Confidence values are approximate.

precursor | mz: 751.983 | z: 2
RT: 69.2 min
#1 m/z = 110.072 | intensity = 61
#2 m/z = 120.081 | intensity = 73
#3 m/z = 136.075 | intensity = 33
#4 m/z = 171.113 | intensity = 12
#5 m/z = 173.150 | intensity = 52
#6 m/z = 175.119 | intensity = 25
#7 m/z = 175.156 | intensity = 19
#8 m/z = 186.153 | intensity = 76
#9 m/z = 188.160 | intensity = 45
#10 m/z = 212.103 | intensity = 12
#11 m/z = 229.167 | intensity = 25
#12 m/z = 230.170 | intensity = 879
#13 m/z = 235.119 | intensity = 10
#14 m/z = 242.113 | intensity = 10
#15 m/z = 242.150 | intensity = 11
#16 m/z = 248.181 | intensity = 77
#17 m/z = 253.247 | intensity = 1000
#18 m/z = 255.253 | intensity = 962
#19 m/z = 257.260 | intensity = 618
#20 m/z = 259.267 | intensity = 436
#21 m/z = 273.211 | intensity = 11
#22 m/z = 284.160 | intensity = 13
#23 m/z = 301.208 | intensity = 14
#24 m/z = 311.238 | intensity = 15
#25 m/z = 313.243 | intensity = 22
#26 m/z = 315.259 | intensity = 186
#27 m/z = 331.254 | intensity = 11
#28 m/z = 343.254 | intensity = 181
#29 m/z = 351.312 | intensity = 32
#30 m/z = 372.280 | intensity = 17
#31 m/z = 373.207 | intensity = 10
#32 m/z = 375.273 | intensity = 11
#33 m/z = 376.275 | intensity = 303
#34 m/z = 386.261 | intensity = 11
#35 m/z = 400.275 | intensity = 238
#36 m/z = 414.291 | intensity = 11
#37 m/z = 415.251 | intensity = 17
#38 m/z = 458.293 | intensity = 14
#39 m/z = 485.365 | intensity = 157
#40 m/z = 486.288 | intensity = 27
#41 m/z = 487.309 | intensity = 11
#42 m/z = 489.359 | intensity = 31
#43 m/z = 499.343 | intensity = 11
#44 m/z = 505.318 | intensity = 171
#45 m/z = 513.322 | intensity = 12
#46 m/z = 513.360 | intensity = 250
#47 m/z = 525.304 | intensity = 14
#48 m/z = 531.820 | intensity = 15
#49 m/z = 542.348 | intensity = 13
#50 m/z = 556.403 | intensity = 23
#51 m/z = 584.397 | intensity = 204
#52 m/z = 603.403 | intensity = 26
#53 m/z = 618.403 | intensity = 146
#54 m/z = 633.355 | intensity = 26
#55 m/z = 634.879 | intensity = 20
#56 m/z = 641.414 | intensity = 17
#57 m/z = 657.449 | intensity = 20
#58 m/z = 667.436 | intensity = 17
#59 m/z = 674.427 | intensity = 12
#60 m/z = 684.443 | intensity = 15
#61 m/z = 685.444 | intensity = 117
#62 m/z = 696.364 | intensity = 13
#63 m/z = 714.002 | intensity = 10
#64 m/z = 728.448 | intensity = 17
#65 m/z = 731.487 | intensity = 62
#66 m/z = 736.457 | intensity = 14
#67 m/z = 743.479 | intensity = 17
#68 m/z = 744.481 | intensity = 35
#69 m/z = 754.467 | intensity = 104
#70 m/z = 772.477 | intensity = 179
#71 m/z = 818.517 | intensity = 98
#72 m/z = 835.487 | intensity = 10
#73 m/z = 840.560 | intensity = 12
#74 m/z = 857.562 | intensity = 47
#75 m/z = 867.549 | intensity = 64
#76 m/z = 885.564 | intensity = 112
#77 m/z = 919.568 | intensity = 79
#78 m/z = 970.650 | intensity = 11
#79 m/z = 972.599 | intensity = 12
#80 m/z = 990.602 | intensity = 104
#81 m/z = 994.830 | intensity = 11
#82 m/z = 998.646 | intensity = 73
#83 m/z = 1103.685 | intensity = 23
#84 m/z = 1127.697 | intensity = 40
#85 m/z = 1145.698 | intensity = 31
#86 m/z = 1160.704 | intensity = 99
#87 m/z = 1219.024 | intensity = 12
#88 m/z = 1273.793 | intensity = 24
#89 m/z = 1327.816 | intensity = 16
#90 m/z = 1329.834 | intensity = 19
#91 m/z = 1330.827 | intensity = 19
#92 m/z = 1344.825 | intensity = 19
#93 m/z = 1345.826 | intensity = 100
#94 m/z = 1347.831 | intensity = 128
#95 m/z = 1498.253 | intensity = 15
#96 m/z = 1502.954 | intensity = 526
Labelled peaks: 376.275 [y1]; 505.318 [y2]; 618.403 [y3]; 731.487 [y4]; 818.517 [y5]; 919.568 [y6]; 990.602 [y7]; 1103.685 [y8]; 1160.704 [y9]; 343.254 [b1]; 400.275 [b2]; 513.360 [b3]; 584.397 [b4]; 685.444 [b5]; 772.477 [b6]; 885.564 [b7]; 998.646 [b8]; 1127.697 [b9]; 487.309 [y2-18]; 972.599 [y7-18]; 667.436 [b5-18]; 754.467 [b6-18]; 867.549 [b7-18]; 315.259 [a1]; 372.280 [a2]; 485.365 [a3]; 556.403 [a4]; 657.449 [a5]; 744.481 [a6]; 857.562 [a7]; 970.650 [a8]; 1502.954 [precursor]; 242.150 [internal-GLA]; 373.207 [internal-LATS]; 230.170 [cleaved tag]
Top candidate: [+229.1629]-LGLATSLIEK[+229.1629], probability 99%
Elemental formula: C63[13C]8H125N13[15N]2O19
Calculated monoisotopic mass: 1501.9485 Da
Explained intensity: 51%
From protein: Phosphoglycerate kinase (KIW84_010284, A0A9D5BBA5)
Species: Pisum sativum

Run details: Species sampled: Lathyrus oleraceus subsp. oleraceus. Yellow pea seeds were treated with radio frequency processing and the protein isolate was analysed by TMT-labelled global proteomics. Runs are fractions of two TMT plexes; the mixed conditions are labelled within each run. Conditions of this sample: material: seed protein isolate. The protease here was trypsin. MS used: Q Exactive.